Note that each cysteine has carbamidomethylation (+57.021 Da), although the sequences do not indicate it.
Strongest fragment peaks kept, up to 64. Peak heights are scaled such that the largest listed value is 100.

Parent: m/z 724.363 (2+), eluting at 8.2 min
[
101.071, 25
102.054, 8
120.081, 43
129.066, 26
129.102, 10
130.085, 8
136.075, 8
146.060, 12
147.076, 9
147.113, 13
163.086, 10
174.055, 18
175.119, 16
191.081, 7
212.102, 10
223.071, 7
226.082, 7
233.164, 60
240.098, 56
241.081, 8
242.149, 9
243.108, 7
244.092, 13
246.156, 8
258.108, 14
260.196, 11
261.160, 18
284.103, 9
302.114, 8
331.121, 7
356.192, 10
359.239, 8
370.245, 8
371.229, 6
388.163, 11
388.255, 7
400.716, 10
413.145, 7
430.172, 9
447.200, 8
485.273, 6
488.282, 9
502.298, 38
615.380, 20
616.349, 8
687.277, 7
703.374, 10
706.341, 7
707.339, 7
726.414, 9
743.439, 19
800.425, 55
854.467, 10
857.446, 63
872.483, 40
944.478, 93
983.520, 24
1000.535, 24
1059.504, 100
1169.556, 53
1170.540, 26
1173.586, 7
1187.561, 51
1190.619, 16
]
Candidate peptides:
#1 FLQDSGPSQELAR: 0.99
Bond coverage: 10 of 12
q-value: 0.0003
Neutral mass: 1446.711 Da
Order not fixed by the main ion series: F1-L2, S8-Q9
Marked peaks: [(175.119, "y1"), (246.156, "y2"), (359.239, "y3"), (488.282, "y4"), (703.374, "y6"), (800.425, "y7"), (400.716, "y7++"), (857.446, "y8"), (944.478, "y9"), (1059.504, "y10"), (1187.561, "y11"), (261.160, "b2"), (1169.556, "y11-H2O"), (1170.540, "y11-NH3"), (233.164, "a2"), (240.098, "int QE-H2O"), (242.149, "int LQ"), (244.092, "int QD"), (258.108, "int QE"), (101.071, "immonium Q"), (102.054, "immonium E"), (120.081, "immonium F")]

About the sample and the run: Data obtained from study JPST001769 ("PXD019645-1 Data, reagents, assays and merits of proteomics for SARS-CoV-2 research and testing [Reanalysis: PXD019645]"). Proteolytic enzyme: trypsin. Instrument used: Orbitrap Fusion Lumos.